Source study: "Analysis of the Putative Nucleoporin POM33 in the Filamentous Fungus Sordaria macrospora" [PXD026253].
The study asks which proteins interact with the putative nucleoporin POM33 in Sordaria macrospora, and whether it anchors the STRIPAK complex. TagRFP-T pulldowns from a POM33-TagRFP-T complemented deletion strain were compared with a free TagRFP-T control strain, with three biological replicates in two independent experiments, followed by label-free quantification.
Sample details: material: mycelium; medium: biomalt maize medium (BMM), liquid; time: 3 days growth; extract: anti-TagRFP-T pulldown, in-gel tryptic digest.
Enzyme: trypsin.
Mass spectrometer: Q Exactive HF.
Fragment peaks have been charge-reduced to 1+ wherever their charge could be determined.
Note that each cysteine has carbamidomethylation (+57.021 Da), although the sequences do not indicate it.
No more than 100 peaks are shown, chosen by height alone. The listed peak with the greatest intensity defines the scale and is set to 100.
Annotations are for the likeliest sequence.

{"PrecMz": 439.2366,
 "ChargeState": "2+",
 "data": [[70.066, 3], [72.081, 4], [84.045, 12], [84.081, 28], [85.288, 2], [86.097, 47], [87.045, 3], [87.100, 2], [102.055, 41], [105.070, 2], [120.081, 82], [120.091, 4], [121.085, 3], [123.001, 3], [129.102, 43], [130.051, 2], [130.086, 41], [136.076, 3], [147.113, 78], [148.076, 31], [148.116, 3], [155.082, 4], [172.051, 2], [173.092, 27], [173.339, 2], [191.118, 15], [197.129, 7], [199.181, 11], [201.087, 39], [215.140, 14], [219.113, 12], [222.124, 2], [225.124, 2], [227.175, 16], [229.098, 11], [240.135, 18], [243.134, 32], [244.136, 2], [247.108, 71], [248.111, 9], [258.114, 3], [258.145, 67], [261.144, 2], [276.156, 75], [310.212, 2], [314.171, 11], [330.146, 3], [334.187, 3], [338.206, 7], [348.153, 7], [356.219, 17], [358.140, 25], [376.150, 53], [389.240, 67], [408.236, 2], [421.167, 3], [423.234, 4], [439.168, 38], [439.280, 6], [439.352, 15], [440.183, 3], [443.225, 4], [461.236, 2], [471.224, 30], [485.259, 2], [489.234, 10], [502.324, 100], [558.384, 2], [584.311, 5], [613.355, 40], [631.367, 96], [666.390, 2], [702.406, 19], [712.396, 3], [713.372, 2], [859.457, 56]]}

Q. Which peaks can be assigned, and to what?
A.
y1 147.113
y2 276.156
y3 389.240
y4 502.324
y5 631.367
y6 702.406
b2 247.108
b3 376.150
b4 489.234
y1-H2O 129.102
y1-NH3 130.086
y2-H2O 258.145
y5-H2O 613.355
b2-H2O 229.098
b3-H2O 358.140
b4-H2O 471.224
b5-H2O 584.311
a1 148.076
a2 219.113
a3 348.153
int(AE-CO) 173.092
int(LL-CO) 199.181
int(AE) 201.087
int(EL-CO) 215.140
int(EL-H2O) 225.124
int(LL) 227.175
int(EL) 243.134
int(AEL) 314.171
int(ELL-H2O) 338.206
int(ELL) 356.219
int(ELLE) 485.259
imm E-H2O 84.045
imm K-NH3 84.081
imm L/I 86.097
imm E 102.055
imm F 120.081
imm L/I M+1 87.100
imm F M+1 121.085
y1 M+1 148.116
int(EL) M+1 244.136
b2 M+1 248.111

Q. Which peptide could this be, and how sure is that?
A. (fo)-FAELLEK [probable]